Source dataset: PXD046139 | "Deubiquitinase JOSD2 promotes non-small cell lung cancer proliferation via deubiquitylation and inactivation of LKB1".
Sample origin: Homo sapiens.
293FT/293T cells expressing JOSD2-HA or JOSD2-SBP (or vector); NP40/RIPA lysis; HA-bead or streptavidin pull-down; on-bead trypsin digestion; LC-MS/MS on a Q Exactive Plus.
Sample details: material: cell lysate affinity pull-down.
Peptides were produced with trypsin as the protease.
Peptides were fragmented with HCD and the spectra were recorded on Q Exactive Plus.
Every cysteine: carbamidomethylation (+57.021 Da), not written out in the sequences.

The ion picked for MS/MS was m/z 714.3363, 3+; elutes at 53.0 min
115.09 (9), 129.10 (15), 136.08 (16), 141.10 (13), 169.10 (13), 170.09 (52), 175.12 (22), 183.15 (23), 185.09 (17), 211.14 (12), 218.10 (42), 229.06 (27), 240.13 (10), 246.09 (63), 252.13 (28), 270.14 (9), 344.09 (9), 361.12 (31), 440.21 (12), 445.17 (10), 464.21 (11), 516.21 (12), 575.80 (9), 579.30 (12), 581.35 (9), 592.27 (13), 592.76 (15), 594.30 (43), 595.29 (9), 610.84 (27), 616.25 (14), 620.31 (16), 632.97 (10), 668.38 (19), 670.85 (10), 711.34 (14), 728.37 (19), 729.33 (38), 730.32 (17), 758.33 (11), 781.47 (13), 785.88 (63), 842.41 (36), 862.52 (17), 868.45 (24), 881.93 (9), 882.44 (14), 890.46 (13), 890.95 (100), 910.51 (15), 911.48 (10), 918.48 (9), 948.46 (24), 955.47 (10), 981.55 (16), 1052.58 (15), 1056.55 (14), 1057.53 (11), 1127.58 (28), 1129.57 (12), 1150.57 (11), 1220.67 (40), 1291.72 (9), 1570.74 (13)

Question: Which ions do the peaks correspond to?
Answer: y16²⁺ (890.95) | b2 (246.09) | y14²⁺ (785.88) | y16³⁺ (594.30) | a2 (218.10) | y6 (729.33) | y7 (842.41) | b3 (361.12) | y10 (1127.58) | b2-NH3 (229.06) | y17²⁺ (948.46) | int. PL-CO (183.15) | y1 (175.12) | y13²⁺ (728.37) | y9 (1056.55) | y16-NH3²⁺ (882.44) | y5 (592.27) | y14 (1570.74) | int. PL (211.14) | y4 (464.21) | y12²⁺ (670.85) | b3-NH3 (344.09) | y16-H2O²⁺ (881.93)

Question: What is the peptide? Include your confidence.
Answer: NMDPLN(deam)DNVATLLHQSSDR (confidence 0.98)